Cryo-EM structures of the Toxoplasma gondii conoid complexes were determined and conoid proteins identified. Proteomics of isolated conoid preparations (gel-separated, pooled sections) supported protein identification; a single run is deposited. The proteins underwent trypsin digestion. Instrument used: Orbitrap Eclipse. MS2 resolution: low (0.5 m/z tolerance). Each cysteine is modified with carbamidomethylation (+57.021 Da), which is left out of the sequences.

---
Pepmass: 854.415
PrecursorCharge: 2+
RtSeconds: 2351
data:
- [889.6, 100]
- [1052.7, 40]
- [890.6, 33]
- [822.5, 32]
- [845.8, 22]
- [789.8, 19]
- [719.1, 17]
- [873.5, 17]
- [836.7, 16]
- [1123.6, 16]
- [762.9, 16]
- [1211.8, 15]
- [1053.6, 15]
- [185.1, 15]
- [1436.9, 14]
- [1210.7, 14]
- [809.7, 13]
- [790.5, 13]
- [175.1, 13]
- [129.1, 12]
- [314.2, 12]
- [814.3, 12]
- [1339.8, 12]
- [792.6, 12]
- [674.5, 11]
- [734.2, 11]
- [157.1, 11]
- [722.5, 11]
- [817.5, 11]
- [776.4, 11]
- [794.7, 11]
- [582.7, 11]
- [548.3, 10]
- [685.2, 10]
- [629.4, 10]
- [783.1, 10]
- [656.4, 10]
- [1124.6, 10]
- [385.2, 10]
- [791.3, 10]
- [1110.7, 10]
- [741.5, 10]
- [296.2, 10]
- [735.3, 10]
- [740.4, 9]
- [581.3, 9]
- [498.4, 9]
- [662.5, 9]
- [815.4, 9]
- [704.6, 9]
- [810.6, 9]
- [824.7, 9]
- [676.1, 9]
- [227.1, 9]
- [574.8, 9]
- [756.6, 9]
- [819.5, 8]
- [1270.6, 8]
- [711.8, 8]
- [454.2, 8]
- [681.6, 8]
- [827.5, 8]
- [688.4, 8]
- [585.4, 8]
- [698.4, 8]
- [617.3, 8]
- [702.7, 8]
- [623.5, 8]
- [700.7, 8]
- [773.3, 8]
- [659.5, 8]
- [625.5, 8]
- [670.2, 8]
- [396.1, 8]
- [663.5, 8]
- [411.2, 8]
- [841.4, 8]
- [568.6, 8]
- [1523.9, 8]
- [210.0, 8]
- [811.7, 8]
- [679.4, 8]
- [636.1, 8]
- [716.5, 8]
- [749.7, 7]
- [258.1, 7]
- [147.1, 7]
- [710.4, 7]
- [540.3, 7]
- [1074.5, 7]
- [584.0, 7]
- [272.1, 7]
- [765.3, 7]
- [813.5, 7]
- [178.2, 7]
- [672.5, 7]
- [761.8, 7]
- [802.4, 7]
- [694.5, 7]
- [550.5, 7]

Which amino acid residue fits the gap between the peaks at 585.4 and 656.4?
Gap 71.0: alanine (A), residue mass 71.0.

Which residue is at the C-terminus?
R = arginine.

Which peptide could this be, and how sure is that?
SPSPESAYPATSSASLR
Estimated probability: 99%

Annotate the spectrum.
y9 889.6
y10 1052.7
y9 iso1 890.6
parent-H2O 2+ 845.8
y14 2+ 719.1
y11 1123.6
y10 iso1 1053.6
b2 185.1
y14 1436.9
y12 1210.7
y1 175.1
y13 1339.8
y8 792.6
b7 656.4
y11 iso1 1124.6
b5 498.4
b8 819.5
b6 585.4
y15 1523.9
b3 272.1